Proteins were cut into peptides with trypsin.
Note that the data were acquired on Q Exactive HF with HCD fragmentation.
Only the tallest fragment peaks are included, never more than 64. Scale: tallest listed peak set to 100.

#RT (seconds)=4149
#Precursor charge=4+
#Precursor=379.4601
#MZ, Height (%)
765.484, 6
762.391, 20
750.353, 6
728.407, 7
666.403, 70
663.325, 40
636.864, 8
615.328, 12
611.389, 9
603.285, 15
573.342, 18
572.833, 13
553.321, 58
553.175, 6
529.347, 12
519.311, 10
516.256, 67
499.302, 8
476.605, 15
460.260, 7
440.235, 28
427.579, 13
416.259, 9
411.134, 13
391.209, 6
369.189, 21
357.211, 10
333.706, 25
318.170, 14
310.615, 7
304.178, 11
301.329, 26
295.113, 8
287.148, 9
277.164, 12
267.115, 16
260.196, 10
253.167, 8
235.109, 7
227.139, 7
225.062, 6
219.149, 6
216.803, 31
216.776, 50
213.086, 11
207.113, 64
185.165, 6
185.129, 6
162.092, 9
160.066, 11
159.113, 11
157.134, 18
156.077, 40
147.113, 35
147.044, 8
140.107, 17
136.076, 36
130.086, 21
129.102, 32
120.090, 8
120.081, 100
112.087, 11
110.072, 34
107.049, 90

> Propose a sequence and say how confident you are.
SFRPDFVLIRQH
Estimated confidence: 99%

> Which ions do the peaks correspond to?
110.072 is immonium H; 112.087 is immonium R-NH3; 120.081 is immonium F; 156.077 is y1; 207.113 is a2; 235.109 is b2; 277.164 is y4^2; 333.706 is y5^2; 369.189 is int RPD; 391.209 is b3; 427.579 is y10^3; 440.235 is y3; 476.605 is y11^3; 516.256 is int FRPD; 553.321 is y4; 603.285 is b5; 666.403 is y5; 750.353 is b6; 765.484 is y6